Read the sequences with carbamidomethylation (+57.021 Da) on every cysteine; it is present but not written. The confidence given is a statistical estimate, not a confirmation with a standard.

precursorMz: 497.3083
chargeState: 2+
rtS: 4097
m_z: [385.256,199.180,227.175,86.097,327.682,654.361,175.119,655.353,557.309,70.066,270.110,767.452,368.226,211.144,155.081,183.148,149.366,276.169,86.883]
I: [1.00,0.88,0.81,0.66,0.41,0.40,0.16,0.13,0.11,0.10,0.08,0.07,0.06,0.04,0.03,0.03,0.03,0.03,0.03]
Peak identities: Imm-P (70.066), Imm-L/I (86.097), PG internal (155.081), y(1) (175.119), LP-28 internal (183.148), a(2) (199.180), LP internal (211.144), b(2) (227.175), PGD internal (270.110), y(6)^2 (327.682), y(3)-17 (368.226), y(3) (385.256), y(5) (557.309), y(6) (654.361), y(7) (767.452)
Peptide call: ILLPGDPLR
Reliability: very high
Molecular formula: C46H80N12O12; Mass error: +0.2 ppm; Intensity explained: 96%; Protein's organism: Streptococcus pneumoniae; Residues the ladder does not order: G5-D6, P7-L8

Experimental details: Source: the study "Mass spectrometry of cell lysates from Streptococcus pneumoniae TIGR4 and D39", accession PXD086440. Species listed for the study: Streptococcus pneumoniae TIGR4 and Streptococcus pneumoniae D39. Conditions of this sample: strain: TIGR4; genotype: wild type; material: cell lysate; extract: size-exclusion fractions 4-5, >10 kDa, SDS-PAGE band. For digestion, trypsin was used. Instrument used: Q Exactive HF.